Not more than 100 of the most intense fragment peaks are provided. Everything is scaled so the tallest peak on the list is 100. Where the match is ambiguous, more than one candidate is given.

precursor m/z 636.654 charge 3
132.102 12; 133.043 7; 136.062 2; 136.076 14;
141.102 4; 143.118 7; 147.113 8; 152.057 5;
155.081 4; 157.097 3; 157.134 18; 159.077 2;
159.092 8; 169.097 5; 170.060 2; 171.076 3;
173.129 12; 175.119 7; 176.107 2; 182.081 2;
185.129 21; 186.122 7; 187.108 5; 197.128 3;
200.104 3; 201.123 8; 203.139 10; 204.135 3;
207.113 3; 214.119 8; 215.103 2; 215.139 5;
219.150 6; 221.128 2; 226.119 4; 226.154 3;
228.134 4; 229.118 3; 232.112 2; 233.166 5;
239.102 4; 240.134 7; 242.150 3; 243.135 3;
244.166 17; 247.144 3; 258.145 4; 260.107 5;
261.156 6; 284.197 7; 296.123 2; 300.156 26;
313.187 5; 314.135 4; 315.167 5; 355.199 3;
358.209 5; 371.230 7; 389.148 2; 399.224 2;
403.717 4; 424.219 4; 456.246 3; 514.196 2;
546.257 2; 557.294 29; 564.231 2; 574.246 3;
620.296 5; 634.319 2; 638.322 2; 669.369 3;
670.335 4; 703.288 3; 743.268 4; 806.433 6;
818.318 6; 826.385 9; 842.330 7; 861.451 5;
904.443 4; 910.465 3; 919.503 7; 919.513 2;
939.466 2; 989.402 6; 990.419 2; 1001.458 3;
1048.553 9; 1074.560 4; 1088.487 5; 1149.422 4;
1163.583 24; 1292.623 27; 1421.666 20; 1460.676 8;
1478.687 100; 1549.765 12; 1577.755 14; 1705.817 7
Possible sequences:
1. RVGPSATHLEDEEGVQAL, 0.99
Elemental formula: C80H130N24O30 | Matched intensity: 40% | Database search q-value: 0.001 | Protein match: Protein disulfide-isomerase A2 (Pdia2, D3Z6P0) | Taxon: Mus musculus | Peptide ends: one end was not made by the enzyme
Assigned peaks: b14 at 1478.687, b12 at 1292.623, b11 at 1163.583, y2-H2O at 185.129, b13 at 1421.666, b15 at 1577.755, y1 at 132.102, a15 at 1549.765, y2 at 203.139, b10 at 1048.553, b14-H2O at 1460.676, b16 at 1705.817, b8 at 806.433, y3-H2O at 313.187, y11^2 at 620.296, b8^2 at 403.717, b7 at 669.369, b9 at 919.513

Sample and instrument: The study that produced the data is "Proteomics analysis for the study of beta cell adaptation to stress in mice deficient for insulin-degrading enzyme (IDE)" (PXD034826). Sample from Mus musculus. Recorded for this sample: strain: NOD; material: pancreatic islets. Proteolytic enzyme: trypsin. Instrument used: timsTOF. The peak lists were processed by MaxQuant, which moves fragments of known charge to their 1+ m/z.